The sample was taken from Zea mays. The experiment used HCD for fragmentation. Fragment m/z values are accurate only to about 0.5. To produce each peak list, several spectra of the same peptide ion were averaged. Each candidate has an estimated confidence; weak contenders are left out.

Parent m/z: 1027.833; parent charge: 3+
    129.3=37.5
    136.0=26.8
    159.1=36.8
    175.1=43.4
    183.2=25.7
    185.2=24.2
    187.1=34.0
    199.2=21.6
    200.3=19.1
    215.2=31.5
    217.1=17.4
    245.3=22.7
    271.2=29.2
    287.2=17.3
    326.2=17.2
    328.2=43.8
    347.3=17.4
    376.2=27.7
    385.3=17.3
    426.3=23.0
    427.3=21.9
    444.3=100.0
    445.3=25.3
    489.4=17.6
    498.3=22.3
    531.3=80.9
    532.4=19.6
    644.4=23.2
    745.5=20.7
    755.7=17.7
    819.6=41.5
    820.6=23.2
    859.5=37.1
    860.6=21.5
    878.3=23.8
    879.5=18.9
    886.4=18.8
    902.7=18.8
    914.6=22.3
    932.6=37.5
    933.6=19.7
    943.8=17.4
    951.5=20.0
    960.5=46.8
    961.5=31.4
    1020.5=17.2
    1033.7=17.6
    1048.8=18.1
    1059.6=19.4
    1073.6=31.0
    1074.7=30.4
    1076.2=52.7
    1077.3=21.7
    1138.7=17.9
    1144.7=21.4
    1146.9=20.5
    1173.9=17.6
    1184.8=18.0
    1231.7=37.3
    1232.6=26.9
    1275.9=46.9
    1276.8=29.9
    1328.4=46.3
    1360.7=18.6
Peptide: TTTGTPFMIPTTGTGAWESALTNTLSPGDR
Confidence: 90%
Not ruled out: none in contention
Modifications: none; Matched intensity: 44%; Order taken from the database: T1-W17, G28-D29
Peak annotations:
m/z 159.1: imm W
m/z 175.1: y1
m/z 185.2: b2-H2O
m/z 347.3: y3
m/z 426.3: y4-H2O
m/z 444.3: y4
m/z 445.3: y4 13C
m/z 531.3: y5
m/z 532.4: y5 13C
m/z 644.4: y6
m/z 745.5: y7
m/z 859.5: y8
m/z 860.6: y8 13C
m/z 932.6: b9-H2O
m/z 933.6: b9-H2O 13C
m/z 960.5: y9
m/z 961.5: y9 13C
m/z 1073.6: y10
m/z 1144.7: y11
m/z 1231.7: y12
m/z 1232.6: y12 13C
m/z 1275.9: b25 2+
m/z 1360.7: y13